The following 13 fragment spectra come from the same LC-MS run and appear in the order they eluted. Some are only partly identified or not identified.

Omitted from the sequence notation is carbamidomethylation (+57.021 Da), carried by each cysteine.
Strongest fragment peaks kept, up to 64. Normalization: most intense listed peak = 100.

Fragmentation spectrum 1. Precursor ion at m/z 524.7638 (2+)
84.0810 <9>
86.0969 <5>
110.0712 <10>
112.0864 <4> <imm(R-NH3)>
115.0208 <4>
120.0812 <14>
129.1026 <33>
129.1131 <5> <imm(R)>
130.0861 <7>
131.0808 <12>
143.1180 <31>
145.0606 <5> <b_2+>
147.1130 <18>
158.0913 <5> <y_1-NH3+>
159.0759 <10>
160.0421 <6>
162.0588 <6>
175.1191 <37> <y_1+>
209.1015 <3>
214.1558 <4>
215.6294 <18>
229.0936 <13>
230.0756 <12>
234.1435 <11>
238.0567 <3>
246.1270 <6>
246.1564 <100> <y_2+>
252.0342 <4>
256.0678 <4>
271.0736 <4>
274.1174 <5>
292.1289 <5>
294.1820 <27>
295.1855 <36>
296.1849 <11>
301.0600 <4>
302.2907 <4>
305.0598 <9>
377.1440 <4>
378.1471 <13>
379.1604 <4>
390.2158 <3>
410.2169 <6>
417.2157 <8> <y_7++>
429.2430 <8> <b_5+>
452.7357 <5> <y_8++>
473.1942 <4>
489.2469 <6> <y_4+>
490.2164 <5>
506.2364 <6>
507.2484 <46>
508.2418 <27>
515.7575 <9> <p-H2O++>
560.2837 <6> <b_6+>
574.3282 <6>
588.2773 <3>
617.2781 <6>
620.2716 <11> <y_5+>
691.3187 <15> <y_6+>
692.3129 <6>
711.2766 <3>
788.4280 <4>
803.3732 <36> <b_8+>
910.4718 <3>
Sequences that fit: {"SGAK(+14.02)AMQDAR": 0.95}
Elemental formula: C41H73N15O15S
Precursor mass error: -0.1 ppm
Explained intensity: 34%
Precursor neutral mass: 1047.513 Da

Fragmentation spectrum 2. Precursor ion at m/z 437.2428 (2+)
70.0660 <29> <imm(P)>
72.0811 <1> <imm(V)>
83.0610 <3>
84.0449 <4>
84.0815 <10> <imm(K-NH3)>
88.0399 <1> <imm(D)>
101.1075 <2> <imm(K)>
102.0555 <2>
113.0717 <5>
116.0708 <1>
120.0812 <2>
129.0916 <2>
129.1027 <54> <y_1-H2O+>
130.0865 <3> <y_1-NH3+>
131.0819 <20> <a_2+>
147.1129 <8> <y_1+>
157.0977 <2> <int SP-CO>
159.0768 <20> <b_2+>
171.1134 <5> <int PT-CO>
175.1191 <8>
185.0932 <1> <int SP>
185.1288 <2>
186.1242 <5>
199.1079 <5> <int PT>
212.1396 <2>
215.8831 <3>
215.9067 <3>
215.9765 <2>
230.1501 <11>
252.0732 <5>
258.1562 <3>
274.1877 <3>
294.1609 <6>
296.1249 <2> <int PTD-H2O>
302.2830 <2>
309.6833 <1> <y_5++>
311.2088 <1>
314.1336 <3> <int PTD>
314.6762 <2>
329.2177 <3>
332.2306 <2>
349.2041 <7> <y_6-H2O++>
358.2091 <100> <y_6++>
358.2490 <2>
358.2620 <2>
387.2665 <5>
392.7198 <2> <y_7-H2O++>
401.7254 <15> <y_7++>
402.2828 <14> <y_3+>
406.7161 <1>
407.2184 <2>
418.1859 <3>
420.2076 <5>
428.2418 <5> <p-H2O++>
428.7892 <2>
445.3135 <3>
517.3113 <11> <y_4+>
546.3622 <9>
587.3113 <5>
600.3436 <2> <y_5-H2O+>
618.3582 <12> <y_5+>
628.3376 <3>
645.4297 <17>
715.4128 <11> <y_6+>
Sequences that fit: {"ASPTDVRK": 0.95}
Elemental formula: C36H64N12O13
Precursor mass error: -0.6 ppm
Explained intensity: 71%
Precursor neutral mass: 872.471 Da

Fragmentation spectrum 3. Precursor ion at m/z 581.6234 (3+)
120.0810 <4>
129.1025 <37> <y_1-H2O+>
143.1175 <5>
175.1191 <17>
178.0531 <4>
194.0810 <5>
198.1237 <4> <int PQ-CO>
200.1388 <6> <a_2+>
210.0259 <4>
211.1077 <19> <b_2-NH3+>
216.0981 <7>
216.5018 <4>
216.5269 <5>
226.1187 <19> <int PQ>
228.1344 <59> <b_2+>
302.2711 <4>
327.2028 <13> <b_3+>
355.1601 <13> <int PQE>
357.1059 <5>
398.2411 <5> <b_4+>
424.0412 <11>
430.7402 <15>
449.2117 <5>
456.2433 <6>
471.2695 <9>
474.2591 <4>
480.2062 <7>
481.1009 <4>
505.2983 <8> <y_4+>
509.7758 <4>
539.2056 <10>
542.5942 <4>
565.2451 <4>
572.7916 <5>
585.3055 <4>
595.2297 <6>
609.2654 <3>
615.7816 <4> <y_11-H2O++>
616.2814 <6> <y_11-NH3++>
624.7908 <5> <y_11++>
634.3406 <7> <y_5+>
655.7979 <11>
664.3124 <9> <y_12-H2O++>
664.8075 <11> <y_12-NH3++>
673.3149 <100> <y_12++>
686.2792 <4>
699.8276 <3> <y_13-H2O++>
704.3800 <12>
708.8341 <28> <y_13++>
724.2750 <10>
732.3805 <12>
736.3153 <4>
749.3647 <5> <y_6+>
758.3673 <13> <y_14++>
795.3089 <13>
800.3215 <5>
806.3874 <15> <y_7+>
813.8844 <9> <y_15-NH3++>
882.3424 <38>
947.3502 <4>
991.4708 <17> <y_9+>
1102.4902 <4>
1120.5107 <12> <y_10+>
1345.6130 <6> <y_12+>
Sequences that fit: {"VQVAPQEGQGDESK(+14.02)EK": 0.90, "VQVAPQEGQGDESKEK(+14.02)": 0.05}
Too few site-determining ions to place the modification firmly.
Elemental formula: C72H119N21O29
Precursor mass error: +0.1 ppm
Explained intensity: 60%
Precursor neutral mass: 1741.848 Da

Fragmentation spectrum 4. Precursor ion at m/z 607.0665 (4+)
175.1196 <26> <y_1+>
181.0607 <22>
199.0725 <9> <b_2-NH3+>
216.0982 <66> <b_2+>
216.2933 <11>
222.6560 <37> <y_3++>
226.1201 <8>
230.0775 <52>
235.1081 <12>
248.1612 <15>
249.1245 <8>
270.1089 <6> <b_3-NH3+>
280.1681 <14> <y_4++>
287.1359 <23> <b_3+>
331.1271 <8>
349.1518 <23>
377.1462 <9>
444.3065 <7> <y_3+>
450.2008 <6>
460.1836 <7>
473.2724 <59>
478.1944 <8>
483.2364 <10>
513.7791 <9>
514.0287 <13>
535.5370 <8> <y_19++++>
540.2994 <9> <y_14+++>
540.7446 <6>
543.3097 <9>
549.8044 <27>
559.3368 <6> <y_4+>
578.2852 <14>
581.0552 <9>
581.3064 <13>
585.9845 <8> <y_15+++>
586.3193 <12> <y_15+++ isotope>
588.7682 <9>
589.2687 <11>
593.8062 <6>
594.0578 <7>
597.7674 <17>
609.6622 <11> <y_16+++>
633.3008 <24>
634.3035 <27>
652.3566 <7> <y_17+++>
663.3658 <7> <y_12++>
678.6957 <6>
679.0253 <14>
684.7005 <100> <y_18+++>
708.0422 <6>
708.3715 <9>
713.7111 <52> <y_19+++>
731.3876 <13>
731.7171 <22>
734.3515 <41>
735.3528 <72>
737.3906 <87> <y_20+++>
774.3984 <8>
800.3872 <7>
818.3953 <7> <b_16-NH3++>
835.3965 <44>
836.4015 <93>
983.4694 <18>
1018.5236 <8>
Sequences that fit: {"SQASPQAHHRPEAIAAVDDIRR": 0.99}
Elemental formula: C101H165N37O33
Precursor mass error: -0.1 ppm
Explained intensity: 38%
Precursor neutral mass: 2424.237 Da
Another precursor seems to contribute: GGDFTTCPGATK/2 at m/z 606.27, with b_3+ 230.08, y_2+ 248.16, b_4+ 377.15, y_5+ 473.27, b_5+ 478.19, y_6+ 633.30, y_7+ 734.35, y_8+ 835.40

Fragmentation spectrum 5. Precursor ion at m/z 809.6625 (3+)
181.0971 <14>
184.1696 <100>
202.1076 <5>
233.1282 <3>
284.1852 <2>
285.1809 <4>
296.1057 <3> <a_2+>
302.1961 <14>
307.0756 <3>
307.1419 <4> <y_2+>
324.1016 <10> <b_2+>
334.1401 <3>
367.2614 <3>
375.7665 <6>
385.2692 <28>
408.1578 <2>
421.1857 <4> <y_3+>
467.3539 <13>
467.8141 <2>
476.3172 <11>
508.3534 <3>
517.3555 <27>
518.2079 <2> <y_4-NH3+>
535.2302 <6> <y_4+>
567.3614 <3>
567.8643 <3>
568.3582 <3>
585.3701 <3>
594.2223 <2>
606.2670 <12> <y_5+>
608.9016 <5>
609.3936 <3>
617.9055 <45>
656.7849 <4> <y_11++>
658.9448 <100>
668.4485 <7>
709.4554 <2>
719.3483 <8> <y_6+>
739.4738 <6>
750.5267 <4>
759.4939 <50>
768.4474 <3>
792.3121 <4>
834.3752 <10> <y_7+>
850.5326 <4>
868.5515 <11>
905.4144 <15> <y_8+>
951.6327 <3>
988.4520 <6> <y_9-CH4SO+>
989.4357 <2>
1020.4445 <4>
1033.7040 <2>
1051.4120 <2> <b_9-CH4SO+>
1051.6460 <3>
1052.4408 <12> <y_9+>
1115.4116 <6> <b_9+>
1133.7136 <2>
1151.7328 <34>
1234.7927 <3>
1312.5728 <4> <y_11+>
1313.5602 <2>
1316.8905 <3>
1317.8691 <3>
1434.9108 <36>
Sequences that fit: {"YCTNM(+15.99)EKGDPYM(+15.99)ADIANNCK": 0.90}
Elemental formula: C98H151N27O37S4
Precursor mass error: +0.4 ppm
Explained intensity: 15%
Precursor neutral mass: 2425.966 Da

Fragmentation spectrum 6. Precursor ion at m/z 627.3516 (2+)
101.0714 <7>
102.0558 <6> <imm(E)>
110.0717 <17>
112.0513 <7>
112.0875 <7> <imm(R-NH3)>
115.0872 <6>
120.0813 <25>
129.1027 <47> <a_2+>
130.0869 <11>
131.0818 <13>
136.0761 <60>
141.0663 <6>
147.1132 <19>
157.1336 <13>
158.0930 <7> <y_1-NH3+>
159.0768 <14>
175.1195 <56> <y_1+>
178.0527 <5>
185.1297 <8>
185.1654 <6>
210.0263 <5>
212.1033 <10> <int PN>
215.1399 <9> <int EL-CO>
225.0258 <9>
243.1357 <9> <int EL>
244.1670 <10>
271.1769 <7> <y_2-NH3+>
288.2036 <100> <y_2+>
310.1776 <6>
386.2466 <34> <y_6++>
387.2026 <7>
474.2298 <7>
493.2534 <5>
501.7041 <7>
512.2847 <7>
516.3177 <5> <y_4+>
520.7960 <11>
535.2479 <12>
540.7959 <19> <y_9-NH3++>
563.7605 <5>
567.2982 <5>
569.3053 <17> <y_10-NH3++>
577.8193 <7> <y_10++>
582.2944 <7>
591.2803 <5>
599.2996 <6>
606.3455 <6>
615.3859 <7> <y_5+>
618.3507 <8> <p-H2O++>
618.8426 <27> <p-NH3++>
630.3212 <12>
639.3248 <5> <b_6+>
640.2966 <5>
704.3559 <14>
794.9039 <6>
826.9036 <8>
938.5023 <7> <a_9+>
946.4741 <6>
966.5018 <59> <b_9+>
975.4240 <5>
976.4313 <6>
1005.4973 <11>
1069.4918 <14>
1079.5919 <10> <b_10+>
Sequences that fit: {"VGPNDRVVELR": 0.99}
Elemental formula: C53H92N18O17
Precursor mass error: -0.1 ppm
Explained intensity: 52%
Precursor neutral mass: 1252.689 Da

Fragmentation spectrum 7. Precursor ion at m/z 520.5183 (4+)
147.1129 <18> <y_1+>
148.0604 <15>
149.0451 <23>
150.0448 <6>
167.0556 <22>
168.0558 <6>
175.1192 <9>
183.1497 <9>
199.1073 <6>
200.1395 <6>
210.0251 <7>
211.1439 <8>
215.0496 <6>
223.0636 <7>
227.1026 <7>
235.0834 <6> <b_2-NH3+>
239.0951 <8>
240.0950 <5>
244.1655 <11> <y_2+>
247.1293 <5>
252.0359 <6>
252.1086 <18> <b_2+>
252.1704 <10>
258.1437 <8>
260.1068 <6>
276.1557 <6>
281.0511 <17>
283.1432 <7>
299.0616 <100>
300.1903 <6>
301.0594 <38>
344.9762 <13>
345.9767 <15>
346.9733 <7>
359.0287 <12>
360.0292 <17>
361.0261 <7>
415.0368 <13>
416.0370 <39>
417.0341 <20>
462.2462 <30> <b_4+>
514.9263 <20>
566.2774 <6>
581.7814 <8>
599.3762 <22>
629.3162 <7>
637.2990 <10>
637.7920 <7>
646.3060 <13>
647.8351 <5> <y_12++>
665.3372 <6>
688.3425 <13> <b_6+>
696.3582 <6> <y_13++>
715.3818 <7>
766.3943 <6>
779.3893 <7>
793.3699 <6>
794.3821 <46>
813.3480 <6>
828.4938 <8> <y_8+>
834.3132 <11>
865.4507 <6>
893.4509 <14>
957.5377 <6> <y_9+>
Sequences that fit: {"NHPLPEPSSYEANLKASPK": 0.90}
Elemental formula: C92H143N25O30
Precursor mass error: +0.4 ppm
Explained intensity: 15%
Precursor neutral mass: 2078.044 Da

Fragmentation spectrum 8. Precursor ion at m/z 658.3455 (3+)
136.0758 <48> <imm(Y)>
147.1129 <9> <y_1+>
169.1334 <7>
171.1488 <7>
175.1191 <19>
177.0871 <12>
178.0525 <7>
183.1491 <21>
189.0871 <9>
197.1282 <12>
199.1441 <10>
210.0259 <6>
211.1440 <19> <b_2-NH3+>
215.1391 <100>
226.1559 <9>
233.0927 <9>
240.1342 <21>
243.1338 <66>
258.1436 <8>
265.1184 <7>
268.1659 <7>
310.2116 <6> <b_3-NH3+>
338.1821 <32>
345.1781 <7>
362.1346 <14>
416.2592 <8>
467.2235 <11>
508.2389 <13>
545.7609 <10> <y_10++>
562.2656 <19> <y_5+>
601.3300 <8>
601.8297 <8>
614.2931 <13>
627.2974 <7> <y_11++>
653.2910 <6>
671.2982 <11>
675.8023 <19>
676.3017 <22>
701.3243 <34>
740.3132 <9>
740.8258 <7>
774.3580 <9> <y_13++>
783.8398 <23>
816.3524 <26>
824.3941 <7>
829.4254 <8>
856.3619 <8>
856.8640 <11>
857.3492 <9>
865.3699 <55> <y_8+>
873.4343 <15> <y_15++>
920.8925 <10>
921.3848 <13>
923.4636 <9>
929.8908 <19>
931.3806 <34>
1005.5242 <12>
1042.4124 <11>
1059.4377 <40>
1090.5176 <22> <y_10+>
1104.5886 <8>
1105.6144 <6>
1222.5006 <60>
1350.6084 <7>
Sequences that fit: {"KVVVFFYPKDSTPGCTK": 0.90}
Elemental formula: C92H141N21O25S
Precursor mass error: +0.9 ppm
Explained intensity: 20%
Precursor neutral mass: 1972.015 Da

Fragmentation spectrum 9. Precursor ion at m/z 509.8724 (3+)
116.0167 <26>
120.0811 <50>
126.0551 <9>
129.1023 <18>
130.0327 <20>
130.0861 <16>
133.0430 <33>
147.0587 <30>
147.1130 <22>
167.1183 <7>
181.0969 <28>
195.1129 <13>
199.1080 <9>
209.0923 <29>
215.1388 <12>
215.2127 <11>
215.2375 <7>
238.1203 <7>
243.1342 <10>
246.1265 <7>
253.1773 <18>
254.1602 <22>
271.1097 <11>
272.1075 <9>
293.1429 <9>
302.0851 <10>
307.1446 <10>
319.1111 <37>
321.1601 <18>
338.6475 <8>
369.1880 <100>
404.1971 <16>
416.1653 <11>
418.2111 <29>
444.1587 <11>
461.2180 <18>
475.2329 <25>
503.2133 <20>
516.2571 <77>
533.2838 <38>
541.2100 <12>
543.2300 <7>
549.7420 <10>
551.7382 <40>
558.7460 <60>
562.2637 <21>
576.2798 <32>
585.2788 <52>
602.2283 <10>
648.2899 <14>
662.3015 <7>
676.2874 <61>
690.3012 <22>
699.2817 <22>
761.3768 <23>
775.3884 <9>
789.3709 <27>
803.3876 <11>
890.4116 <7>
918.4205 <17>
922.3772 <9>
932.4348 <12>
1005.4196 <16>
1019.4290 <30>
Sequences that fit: not identified
Precursor neutral mass: 1526.595 Da

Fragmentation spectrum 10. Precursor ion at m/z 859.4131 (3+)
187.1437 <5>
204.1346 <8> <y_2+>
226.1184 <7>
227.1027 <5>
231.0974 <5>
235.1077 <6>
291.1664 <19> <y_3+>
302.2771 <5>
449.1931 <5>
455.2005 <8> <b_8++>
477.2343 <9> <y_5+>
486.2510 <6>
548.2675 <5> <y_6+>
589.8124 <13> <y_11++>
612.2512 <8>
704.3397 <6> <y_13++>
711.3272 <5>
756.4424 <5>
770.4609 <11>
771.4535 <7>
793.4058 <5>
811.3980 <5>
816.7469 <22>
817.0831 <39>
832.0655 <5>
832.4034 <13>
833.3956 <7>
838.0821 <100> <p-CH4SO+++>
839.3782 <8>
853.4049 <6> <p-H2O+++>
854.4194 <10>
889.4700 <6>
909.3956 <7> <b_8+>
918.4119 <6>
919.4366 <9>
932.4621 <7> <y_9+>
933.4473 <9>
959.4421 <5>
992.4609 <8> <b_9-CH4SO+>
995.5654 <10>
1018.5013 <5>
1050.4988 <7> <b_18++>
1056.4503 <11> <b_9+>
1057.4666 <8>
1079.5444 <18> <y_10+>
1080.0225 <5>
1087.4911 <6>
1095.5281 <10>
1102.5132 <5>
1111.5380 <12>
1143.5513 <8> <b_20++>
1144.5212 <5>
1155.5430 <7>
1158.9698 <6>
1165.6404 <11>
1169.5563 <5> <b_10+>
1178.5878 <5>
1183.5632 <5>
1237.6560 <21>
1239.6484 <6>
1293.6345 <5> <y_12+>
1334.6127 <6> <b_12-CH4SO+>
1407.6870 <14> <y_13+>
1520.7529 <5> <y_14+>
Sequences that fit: {"RGM(+15.99)SIM(+15.99)NSFINDVFERVAGESGK": 0.99}
Elemental formula: C108H174N32O37S2
Precursor mass error: +0.6 ppm
Explained intensity: 43%
Precursor neutral mass: 2575.217 Da

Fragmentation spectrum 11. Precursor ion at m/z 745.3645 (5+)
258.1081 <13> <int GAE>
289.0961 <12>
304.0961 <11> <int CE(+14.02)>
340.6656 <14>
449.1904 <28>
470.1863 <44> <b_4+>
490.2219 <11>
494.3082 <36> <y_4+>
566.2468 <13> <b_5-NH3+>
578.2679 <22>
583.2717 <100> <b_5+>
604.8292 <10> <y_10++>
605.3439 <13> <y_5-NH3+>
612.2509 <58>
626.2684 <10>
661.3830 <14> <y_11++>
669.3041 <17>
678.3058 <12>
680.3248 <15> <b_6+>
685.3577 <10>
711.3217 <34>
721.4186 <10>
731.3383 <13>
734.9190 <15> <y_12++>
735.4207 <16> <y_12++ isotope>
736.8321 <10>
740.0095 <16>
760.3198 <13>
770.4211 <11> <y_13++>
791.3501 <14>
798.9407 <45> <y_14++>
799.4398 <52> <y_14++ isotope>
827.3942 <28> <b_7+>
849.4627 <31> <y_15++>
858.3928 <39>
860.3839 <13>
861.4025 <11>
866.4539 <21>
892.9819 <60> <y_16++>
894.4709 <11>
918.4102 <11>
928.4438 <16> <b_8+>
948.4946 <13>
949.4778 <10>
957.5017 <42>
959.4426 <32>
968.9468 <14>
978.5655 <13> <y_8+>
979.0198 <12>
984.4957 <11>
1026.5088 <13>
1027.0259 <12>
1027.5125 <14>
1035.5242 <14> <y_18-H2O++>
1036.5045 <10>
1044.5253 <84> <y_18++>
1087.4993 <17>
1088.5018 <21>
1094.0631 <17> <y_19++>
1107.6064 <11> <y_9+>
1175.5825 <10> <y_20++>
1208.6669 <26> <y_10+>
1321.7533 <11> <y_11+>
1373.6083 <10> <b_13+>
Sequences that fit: {"NPEEIPFTSTGAEYVCE(+14.02)STGAFLTEEKVQPHLK": 0.99}
Elemental formula: C165H252N40O56S
Precursor mass error: +1.1 ppm
Explained intensity: 54%
Precursor neutral mass: 3721.786 Da

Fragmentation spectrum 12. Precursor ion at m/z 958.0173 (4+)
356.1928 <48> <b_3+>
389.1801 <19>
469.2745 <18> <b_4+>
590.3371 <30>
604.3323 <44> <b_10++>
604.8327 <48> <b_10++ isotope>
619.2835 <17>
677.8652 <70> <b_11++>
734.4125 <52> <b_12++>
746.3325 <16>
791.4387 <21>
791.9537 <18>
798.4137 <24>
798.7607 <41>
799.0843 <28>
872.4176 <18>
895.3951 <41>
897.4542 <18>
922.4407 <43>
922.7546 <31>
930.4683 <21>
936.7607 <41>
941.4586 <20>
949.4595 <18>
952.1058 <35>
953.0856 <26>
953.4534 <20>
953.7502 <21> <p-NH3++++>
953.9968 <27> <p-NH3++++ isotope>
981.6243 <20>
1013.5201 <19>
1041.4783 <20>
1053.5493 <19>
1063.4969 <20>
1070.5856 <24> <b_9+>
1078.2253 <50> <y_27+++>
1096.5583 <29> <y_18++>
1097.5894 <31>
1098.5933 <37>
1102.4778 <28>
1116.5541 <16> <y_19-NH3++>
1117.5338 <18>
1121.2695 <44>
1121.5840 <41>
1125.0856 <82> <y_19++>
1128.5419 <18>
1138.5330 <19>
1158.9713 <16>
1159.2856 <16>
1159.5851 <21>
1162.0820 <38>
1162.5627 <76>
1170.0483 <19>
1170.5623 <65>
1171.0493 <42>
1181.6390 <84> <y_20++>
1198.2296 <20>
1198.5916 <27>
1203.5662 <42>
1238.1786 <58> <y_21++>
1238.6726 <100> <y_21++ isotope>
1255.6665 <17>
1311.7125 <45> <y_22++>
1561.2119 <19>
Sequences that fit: {"LNQLKPVNYHFIIGSSTFLLKNEPLEEMLRER": 0.90}
Elemental formula: C174H278N46O49S
Precursor mass error: +0.1 ppm
Explained intensity: 39%
Precursor neutral mass: 3828.040 Da

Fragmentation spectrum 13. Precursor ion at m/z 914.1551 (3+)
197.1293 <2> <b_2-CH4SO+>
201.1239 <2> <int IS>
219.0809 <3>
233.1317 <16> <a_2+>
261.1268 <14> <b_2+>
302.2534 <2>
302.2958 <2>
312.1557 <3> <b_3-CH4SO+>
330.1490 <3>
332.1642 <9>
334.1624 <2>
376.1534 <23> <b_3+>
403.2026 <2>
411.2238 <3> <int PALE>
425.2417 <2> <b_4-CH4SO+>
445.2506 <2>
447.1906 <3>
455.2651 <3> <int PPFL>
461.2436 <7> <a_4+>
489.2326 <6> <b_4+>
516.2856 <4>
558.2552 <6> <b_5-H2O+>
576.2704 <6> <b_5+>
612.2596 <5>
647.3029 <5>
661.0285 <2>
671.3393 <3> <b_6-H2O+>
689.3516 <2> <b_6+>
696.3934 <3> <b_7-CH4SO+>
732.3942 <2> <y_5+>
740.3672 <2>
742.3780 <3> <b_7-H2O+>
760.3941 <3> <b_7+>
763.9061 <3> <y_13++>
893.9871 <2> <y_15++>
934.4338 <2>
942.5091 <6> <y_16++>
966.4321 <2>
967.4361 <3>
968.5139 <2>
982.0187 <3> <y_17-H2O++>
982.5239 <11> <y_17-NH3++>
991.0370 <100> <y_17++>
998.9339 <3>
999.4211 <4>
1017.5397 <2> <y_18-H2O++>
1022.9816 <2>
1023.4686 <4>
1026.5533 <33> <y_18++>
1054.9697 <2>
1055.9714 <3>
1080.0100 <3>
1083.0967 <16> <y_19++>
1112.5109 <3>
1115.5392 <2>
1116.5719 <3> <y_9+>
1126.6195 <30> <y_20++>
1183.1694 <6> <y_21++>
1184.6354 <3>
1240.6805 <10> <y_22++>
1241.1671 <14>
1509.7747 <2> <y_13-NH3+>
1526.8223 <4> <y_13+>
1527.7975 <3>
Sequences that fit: {"M(+15.99)IDISLAPPFLPALEAEAITHYRR": 0.90}
Elemental formula: C125H198N32O35S
Precursor mass error: +0.6 ppm
Explained intensity: 77%
Precursor neutral mass: 2739.443 Da

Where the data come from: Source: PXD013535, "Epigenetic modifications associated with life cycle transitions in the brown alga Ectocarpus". Biological source: Ectocarpus siliculosus. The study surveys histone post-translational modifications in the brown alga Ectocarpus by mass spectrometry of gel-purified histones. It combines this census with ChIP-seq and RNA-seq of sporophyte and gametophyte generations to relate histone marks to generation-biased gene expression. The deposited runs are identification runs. Histones acid-extracted from isolated nuclei, TCA-precipitated, separated on 14% SDS-PAGE; bands excised and digested with trypsin/LysC (or chymotrypsin, ArgC, elastase); nanoLC-MS/MS on Q Exactive HF-X or TripleTOF 6600, Mascot search. Conditions of this sample: strain: Ec32; material: histones from isolated nuclei; extract: acid-extracted histones, SDS-PAGE gel band, protease digest. The digestion used trypsin. Fragmentation: HCD; instrument: Q Exactive HF-X.